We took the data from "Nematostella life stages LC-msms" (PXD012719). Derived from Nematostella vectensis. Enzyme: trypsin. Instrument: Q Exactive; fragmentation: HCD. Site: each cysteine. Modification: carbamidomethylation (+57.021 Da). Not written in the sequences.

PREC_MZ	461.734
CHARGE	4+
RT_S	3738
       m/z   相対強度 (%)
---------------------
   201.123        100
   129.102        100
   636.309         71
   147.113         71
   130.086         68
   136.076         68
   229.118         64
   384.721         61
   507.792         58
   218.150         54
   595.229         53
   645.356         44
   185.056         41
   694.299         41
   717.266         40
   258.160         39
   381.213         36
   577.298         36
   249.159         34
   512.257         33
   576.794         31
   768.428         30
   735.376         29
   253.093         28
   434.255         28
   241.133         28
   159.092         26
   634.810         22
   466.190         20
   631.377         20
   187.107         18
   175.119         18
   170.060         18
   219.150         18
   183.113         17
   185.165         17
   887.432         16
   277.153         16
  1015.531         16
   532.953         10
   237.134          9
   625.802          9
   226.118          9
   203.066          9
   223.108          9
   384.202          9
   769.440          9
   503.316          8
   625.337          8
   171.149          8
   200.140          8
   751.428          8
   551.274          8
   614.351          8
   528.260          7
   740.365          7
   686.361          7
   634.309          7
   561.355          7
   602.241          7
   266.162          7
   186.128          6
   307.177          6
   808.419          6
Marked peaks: 201.123 is y2-NH3; 129.102 is y1-H2O; 147.113 is y1; 130.086 is y1-NH3; 384.721 is y7(2+); 507.792 is y9(2+); 218.150 is y2; 717.266 is b6; 512.257 is int(FVHQ); 768.428 is y7; 434.255 is y8(2+); 631.377 is y6; 203.066 is a2; 384.202 is int(FVH); 503.316 is y5; 200.140 is y2-H2O; 614.351 is y6-NH3; 686.361 is y12(2+); 602.241 is b5
Best match: DDNKEDIFVHQTAIAK
Est. probability: 99%
Calculated mass: 1842.9112 Da
Bond coverage: 10 of 15
Protein: CSD domain-containing protein (NEMVEDRAFT_v1g104083, A7S475)